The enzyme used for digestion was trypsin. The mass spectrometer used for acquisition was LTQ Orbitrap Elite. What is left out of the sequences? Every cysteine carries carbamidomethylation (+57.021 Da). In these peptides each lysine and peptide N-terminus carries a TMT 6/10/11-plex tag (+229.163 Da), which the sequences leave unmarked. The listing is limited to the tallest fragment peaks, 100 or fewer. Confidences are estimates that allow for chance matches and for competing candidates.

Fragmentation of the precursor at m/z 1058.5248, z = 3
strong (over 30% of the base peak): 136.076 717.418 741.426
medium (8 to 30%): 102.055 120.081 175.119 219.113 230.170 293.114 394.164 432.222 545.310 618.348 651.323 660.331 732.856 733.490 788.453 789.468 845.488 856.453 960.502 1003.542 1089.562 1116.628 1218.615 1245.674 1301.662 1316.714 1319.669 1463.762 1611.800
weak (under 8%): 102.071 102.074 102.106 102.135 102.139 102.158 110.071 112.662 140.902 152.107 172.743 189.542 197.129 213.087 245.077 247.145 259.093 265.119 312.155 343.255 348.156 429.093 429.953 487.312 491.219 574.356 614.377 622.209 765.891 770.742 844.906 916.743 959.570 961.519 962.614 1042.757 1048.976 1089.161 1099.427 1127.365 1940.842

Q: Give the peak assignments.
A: 175.119 y1 | 432.222 y3 | 545.310 y4 | 741.426 y6 | 856.453 y7 | 1463.762 y12 | 487.312 b3 | 618.348 b4 | 717.418 b5 | 788.453 b6 | 960.502 b8 | 197.129 int(PV) | 213.087 int(DP) | 219.113 int(FA) | 245.077 int(DE) | 247.145 int(VF) | 259.093 int(EE) | 265.119 int(TY) | 293.114 int(YE) | 312.155 int(DPV) | 348.156 int(FAE) | 394.164 int(ETY) | 102.055 Imm-E | 120.081 Imm-F | 136.076 Imm-Y | 230.170 tag ion

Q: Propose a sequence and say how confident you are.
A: TVGMVAGDEETYEVFAELFDPVIQER
Match confidence: 99%
Alternative assignments: none

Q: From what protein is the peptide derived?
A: Creatine kinase U-type, mitochondrial (Ckmt1, P25809), residues 105 to 130.

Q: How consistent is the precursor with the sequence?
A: Calculated m/z 1058.5232 implies an error of +1.5 ppm.

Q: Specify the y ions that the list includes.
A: y1, y3, y4, y6, y7 and y12.

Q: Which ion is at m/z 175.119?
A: m/z 175.119 is due to y1, that is, the last residue (R), charge 1+.